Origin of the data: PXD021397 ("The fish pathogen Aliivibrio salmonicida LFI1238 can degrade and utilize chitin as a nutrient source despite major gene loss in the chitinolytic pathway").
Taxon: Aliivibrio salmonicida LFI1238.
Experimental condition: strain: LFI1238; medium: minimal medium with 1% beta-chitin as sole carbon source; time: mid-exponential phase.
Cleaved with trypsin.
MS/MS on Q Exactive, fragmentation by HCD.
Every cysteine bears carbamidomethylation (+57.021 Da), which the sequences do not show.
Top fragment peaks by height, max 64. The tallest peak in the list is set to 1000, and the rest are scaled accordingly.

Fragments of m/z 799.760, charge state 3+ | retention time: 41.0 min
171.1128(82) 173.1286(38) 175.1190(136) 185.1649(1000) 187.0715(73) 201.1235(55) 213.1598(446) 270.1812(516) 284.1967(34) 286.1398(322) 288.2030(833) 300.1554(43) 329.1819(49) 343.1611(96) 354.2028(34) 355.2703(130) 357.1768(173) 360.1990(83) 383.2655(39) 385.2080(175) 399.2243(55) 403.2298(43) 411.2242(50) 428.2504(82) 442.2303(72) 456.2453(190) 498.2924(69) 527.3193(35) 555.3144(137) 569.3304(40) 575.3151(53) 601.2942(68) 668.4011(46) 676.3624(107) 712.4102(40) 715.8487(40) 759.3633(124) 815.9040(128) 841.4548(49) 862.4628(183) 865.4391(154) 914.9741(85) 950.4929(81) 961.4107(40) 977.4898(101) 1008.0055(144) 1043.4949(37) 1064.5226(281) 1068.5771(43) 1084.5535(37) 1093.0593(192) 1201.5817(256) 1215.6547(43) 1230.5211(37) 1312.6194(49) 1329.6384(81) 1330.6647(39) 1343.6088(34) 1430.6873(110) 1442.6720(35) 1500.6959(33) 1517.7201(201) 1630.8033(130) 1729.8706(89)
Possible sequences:
1. IVGIDAVVLSTQHSDSVTTADLR (0.99)
Modifications: none; Matched intensity: 85%; Organism: Aliivibrio salmonicida; Stretches of unproven order: I1-V2, S16-V17, T19-A20
Explained peaks: 175.1190 y1 | 288.2030 y2 | 403.2298 y3 | 575.3151 y5 | 676.3624 y6 | 862.4628 y8 | 977.4898 y9 | 1064.5226 y10 | 1201.5817 y11 | 601.2942 y11++ | 1329.6384 y12 | 1430.6873 y13 | 715.8487 y13++ | 1517.7201 y14 | 759.3633 y14++ | 1630.8033 y15 | 815.9040 y15++ | 1729.8706 y16 | 865.4391 y16++ | 914.9741 y17++ | 950.4929 y18++ | 1008.0055 y19++ | 1093.0593 y21++ | 213.1598 b2 | 270.1812 b3 | 383.2655 b4 | 498.2924 b5 | 569.3304 b6 | 668.4011 b7 | 1312.6194 y12-NH3 | 1500.6959 y14-NH3 | 1084.5535 y21-NH3++ | 185.1649 a2 | 355.2703 a4 | 171.1128 int GI | 173.1286 int LS-CO | 187.0715 int DA | 201.1235 int LS | 286.1398 int GID | 300.1554 int IDA | 357.1768 int GIDA | 385.2080 int VGID | 399.2243 int IDAV